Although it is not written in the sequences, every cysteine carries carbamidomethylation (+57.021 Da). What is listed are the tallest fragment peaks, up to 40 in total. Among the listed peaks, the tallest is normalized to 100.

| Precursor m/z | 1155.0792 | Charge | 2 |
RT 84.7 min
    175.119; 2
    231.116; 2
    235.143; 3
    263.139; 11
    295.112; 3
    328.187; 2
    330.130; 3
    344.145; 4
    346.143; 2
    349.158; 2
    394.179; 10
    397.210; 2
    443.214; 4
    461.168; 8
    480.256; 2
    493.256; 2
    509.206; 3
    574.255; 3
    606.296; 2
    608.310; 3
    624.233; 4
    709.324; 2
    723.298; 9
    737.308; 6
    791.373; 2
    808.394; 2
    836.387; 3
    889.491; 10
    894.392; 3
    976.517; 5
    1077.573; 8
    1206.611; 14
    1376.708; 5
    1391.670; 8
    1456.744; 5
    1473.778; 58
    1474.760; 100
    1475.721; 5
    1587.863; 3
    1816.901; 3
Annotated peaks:
y1	175.119
internal MV	231.116
a2	235.143
b2	263.139
internal YM	295.112
internal VDD	330.130
internal DDI	344.145
internal MVD	346.143
b3	394.179
internal PGIE	397.210
internal VDDI	443.214
internal MVDD	461.168
y4	480.256
b4	493.256
internal YMVD	509.206
y5	608.310
b6	723.298
a7	808.394
b7	836.387
y8	889.491
y9	976.517
y10	1077.573
y11	1206.611
y13	1376.708
y14-NH3	1456.744
y14	1473.778
y17	1816.901
Best match: VYMVDDIPGIETSPLAQAYAR (99%)
Modifications: none | Theoretical neutral mass: 2308.1409 Da | Mass error: +1.3 ppm | Share of listed intensity explained: 56% | Bonds covered: 13 of 20 | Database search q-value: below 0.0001 | Taxon: Sordaria macrospora | Neutral mass: 2308.144 Da

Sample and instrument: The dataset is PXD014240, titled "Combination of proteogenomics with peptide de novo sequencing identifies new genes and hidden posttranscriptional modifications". Species of origin: Sordaria macrospora. Sample details: strain: R19027 (wild type); genotype: wild type; genome: PRJNA391581; material: mycelium; time: 7 days; medium: BMM liquid medium; method: trypsin digestion, pH 8. For digestion, trypsin was used.